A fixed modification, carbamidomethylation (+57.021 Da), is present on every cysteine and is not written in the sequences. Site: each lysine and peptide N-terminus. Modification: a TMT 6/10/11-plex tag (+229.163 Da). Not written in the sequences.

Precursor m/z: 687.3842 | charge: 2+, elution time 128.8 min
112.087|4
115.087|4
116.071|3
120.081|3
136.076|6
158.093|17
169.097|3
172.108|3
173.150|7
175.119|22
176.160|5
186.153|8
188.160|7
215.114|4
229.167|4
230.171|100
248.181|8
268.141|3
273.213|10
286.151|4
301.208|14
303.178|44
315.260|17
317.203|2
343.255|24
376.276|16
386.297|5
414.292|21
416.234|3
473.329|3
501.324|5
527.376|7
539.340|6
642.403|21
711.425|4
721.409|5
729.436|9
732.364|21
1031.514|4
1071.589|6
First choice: LALDSLGGDAGR (confidence 99%)
PTMs: only the fixed ones
Error: +1.8 ppm
Explained intensity: 73%
Species: Emiliania huxleyi
Observed mass: 1372.754 Da
Order not fixed by the main ion series: L6-D9, A10-G11
Peak assignments: 112.09 immonium R-NH3 | 158.09 y1-NH3+ | 175.12 y1+ | 215.11 y2-NH3+ | 230.17 whole tag | 286.15 y3-NH3+ | 303.18 y3+ | 315.26 a1+ | 343.26 b1+ | 386.30 a2+ | 414.29 b2+ | 527.38 b3+ | 642.40 b4+ | 711.43 b5-H2O+ | 729.44 b5+ | 732.36 y8+ | 1031.51 y11+ | 1071.59 b9+

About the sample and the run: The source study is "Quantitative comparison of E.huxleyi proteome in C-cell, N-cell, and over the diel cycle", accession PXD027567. Organism(s): Emiliania huxleyi. Cleavage enzyme: trypsin. Setup: Q Exactive HF, HCD.